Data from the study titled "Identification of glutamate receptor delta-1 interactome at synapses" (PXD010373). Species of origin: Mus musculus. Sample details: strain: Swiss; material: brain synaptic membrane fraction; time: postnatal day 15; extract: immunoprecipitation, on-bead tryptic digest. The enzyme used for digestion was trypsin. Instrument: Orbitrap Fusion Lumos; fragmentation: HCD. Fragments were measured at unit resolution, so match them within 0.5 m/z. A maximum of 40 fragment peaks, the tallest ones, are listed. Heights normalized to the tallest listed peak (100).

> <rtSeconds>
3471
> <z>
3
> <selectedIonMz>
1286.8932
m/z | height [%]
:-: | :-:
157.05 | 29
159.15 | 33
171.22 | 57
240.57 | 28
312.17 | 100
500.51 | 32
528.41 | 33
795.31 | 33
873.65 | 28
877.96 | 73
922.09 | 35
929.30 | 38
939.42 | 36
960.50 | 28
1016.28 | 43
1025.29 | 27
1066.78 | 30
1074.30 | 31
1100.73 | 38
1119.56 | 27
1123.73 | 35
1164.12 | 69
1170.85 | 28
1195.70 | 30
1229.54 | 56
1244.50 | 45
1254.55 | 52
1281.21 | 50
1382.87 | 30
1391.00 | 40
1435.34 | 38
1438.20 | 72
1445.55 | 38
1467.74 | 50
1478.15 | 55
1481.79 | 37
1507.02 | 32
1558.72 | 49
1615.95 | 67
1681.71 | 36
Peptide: VSALEEDMDDVESSEEEEEEDEKLERVPSPDHR, probability 60%
Measured neutral mass: 3857.658 Da
Marked peaks: 157.05 is y1-18 or y2^2, 159.15 is a2, 312.17 is y2, 500.51 is b5, 1281.21 is precursor-18^3, 1435.34 is y24^2, 1615.95 is y27^2